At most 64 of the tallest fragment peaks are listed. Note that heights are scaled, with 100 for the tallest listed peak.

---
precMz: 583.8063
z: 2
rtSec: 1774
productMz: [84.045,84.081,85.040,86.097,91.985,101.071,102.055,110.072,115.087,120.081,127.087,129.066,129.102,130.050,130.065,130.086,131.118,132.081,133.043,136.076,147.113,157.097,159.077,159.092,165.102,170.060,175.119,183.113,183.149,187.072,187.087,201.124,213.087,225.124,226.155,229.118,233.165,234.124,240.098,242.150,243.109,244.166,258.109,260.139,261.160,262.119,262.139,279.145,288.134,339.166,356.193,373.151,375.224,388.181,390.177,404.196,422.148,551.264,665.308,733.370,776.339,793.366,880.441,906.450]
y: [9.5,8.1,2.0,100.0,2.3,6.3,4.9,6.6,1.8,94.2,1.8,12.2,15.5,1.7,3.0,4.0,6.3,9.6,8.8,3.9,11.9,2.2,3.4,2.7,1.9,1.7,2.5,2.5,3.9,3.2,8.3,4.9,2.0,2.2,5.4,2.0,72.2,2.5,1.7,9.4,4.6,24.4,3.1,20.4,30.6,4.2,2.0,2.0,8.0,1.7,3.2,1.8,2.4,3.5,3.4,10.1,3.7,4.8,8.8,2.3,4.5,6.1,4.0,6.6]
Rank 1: LFLQNFC[Carbamidomethyl]PK
Confidence: 99%
Other possibilities: -
Modified residues: carbamidomethylation on C7
Intensity explained: 75%
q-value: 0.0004
Precursor neutral mass: 1165.598 Da
Matched peaks: Imm-Q-NH3 (84.045) | Imm-K-NH3 (84.081) | Imm-L/I (86.097) | Imm-Q (101.071) | Imm-F (120.081) | y(1)-H2O (129.102) | y(1)-NH3 (130.086) | Imm-C(cam) (133.043) | y(1) (147.113) | y(2)-H2O (226.155) | a(2) (233.165) | internal NF-CO (234.124) | internal LQ (242.150) | internal QN (243.109) | y(2) (244.166) | b(2) (261.160) | internal NF (262.119) | internal LQN (356.193) | internal QNF (390.177) | y(3) (404.196) | internal NFC[Carbamidomethyl] (422.148) | y(4) (551.264) | y(5) (665.308) | y(6)-NH3 (776.339) | y(6) (793.366) | y(7) (906.450)

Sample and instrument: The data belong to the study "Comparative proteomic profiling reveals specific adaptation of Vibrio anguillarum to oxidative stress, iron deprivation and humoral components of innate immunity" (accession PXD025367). The sample: organism: Vibrio anguillarum. Digestion of the proteins employed trypsin. Precursors were fragmented using HCD; instrument: Q Exactive.